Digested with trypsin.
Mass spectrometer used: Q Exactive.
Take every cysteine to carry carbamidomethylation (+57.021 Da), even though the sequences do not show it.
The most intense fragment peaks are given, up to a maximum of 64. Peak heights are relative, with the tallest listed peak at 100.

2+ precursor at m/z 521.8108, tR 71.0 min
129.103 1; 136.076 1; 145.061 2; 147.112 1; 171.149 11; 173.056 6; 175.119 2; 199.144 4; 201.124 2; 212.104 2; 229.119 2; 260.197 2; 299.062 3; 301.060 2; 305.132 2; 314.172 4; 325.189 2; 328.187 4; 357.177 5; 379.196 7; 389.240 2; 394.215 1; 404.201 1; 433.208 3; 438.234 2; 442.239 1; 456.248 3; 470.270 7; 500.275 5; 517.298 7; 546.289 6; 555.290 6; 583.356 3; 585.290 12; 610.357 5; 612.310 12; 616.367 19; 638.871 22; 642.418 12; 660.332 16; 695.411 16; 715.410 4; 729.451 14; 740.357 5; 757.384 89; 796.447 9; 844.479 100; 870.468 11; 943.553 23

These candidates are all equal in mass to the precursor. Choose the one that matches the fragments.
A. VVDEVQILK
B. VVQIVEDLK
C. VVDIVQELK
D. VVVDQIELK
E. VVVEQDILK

Choose C, VVDIVQELK.

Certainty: 0.99
Interpreted peaks:
mz,ion
129.103,y1-H2O
147.112,y1
171.149,a2
199.144,b2
260.197,y2
314.172,b3
328.187,VDI internal
357.177,VQE internal
389.240,y3
456.248,DIVQ internal
500.275,y4-NH3
517.298,y4
616.367,y5
729.451,y6
844.479,y7
943.553,y8